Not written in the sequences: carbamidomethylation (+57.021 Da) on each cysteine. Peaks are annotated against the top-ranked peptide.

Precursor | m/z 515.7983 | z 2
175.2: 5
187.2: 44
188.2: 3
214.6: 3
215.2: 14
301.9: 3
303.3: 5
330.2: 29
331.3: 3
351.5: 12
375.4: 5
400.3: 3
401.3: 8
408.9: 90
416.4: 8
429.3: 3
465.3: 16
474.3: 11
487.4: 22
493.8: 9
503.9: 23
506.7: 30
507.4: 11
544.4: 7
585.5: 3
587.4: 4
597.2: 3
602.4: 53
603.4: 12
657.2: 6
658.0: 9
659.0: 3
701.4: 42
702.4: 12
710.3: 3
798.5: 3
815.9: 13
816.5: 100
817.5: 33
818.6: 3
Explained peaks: {"y1+ +R": 175.2, "y2+ +K": 303.3, "y3+ +L": 416.4, "y4+ +A": 487.4, "y5+ +D": 602.4, "y5++": 301.9, "y6+ +V": 701.4, "y6++": 351.5, "y7+ +D": 816.5, "y7++": 408.9, "y8++ +L": 465.3, "b2+ +TL": 215.2, "b3+ +D": 330.2, "b4+ +V": 429.3, "b5+ +D": 544.4, "y7-H2O+": 798.5, "b7-H2O+": 710.3, "a2+": 187.2, "a4+": 401.3, "a6+": 587.4, "p-H2O++": 506.7, "y5+ iso1": 603.4, "y6+ iso1": 702.4, "y7+ iso1": 817.5}
Possible peptides: {"TLDVDALKR": "99%"}
Modifications: none | Formula: C44H79N13O15 | Theoretical neutral mass: 1029.5819 Da | Precursor mass error: +0.2 ppm | Matched intensity: 84% | Bond coverage: 8 of 8 | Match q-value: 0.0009 | Measured neutral mass: 1029.582 Da | Order taken from the database: none

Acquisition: Species in the dataset: Synechococcus sp. and Picosynechococcus sp. PCC 7002. Experimental condition: strain: PCC 7002; material: cells; medium: A+ medium, 37 °C, continuous light; treatment: biotin-phenol 2.5 mM 30 min then H2O2 10 mM 1 min (APEX2 labelling); extract: streptavidin enrichment of biotinylated proteins, on-bead trypsin digest. Protein digestion was performed with trypsin. For these measurements the instrument was Q Exactive HF-X. Fragment tolerance: 0.5 m/z.